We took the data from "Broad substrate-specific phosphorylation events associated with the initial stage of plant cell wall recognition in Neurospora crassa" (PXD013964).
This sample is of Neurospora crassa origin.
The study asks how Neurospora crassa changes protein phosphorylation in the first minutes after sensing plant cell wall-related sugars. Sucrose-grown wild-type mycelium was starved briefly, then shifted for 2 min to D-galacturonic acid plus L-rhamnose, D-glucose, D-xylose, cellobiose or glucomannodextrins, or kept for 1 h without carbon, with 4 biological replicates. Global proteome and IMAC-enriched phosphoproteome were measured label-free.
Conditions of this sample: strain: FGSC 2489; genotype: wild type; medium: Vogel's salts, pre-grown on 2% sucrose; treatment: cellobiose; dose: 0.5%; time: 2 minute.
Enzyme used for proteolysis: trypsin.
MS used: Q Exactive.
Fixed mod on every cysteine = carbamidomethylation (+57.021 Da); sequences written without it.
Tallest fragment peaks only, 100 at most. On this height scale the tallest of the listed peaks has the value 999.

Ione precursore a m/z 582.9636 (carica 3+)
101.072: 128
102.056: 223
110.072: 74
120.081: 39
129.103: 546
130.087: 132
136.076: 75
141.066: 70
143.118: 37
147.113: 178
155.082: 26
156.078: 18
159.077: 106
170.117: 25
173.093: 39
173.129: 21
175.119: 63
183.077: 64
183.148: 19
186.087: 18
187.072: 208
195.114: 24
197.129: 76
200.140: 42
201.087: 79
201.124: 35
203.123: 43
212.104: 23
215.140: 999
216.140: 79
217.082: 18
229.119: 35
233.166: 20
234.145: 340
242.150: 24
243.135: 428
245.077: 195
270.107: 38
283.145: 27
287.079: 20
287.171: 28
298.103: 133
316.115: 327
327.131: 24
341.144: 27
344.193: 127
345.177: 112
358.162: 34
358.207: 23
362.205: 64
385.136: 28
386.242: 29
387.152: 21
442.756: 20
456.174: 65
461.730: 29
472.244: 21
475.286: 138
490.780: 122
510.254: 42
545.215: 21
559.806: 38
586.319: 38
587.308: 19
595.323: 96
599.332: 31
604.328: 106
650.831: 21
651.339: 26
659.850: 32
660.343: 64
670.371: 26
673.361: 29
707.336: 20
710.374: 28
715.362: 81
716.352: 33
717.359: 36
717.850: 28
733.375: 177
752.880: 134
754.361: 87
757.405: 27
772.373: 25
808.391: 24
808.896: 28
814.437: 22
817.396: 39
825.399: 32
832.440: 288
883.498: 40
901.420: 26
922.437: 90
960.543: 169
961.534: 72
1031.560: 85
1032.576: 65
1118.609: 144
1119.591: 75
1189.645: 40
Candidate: LEADEASAKVEELQSK [99%]
Formula: C73H123N19O30; Monoisotopic mass: 1745.8683 Da; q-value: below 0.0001; Species: Neurospora crassa
Peak annotations: immonium Q = 101.072, immonium E = 102.056, y1-18 = 129.103, y1-17 = 130.087, internal-AS-18 = 141.066, y1 = 147.113, internal-AS = 159.077, y3-17^2 = 173.093, internal-EA-18 = 183.077, internal-AD = 187.072, internal-AK = 200.140, internal-EA = 201.087, internal-VE-28 = 201.124, a2 = 215.140, internal-DE-28 = 217.082, internal-VE = 229.119, y2 = 234.145, internal-LQ = 242.150, b2 = 243.135, internal-DE = 245.077, internal-SAK = 287.171, internal-EAD-18 = 298.103, internal-EAD = 316.115, y3-18 = 344.193, y3-17 = 345.177, internal-VEE = 358.162, internal-ASAK = 358.207, y3 = 362.205, internal-SAKV = 386.242, internal-ADEA = 387.152, y4 = 475.286, y10^2 = 559.806, y5-18 = 586.319, y5-17 = 587.308, y11^2 = 595.323, y5 = 604.328, y12-18^2 = 650.831, y12-17^2 = 651.339, y12^2 = 659.850, y6-18 = 715.362, y6-17 = 716.352, y13^2 = 717.359, y6 = 733.375, y14^2 = 752.880, y15-18^2 = 808.391, y15-17^2 = 808.896, y7-18 = 814.437, y15^2 = 817.396, y7 = 832.440, y8 = 960.543, y9 = 1031.560, y10 = 1118.609, y11 = 1189.645